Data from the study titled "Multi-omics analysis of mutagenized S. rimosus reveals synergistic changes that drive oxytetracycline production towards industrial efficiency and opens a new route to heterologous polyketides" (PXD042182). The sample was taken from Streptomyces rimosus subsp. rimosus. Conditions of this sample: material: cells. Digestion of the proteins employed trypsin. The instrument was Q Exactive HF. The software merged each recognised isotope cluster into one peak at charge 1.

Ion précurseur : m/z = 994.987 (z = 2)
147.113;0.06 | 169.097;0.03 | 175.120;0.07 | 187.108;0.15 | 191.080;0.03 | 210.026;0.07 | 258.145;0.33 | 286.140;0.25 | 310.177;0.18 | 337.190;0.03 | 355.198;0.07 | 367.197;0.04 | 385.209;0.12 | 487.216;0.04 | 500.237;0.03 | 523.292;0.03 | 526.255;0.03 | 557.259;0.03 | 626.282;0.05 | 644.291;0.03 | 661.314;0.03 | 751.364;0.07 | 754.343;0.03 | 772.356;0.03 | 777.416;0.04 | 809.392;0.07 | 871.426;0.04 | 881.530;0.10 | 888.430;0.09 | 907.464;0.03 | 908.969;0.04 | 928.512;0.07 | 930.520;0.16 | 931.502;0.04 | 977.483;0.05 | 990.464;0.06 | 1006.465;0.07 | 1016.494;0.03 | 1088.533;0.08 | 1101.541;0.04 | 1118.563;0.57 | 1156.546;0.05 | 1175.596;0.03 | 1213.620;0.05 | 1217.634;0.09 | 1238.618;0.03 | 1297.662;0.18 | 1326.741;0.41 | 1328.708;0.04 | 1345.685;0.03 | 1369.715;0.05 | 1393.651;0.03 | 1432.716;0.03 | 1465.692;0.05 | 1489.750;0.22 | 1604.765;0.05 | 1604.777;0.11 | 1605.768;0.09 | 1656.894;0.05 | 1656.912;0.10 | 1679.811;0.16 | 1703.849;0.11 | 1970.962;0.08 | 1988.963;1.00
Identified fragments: 147.113: y(1) +K, 310.177: y(2) +Y, 526.255: y(4) +TD, 751.364: y(6) +PQ, 907.464: y(7) +R, 1118.563: y(9) +PN, 1217.634: y(10) +V, 1345.685: y(11) +Q, 1432.716: y(12) +S, 1489.750: y(13) +G, 1604.765: y(14) +D, 1703.849: y(15) +V, 908.969: y(16)^2 +L, 286.140: b(2) +(+57.02)-DL, 385.209: b(3) +V, 500.237: b(4) +D, 557.259: b(5) +G, 644.291: b(6) +S, 772.356: b(7) +Q, 871.426: b(8) +V, 1238.618: b(11) +PNR, 1679.811: b(15), 1101.541: y(9)-17, 367.197: b(3)-18, 626.282: b(6)-18, 754.343: b(7)-18, 258.145: a(2), 1988.963: parent, 1605.768: y(14) M+1
Leading candidate: (+57.02)-DLVDGSQVPNRPQTDYK - 0.60; else D(+57.02)LVDGSQVPNRPQTDYK - 0.25
Protein: Sulfurtransferase (SRIMR7_16605, A0ABY3Z0J4)
Observed mass: 1987.959 Da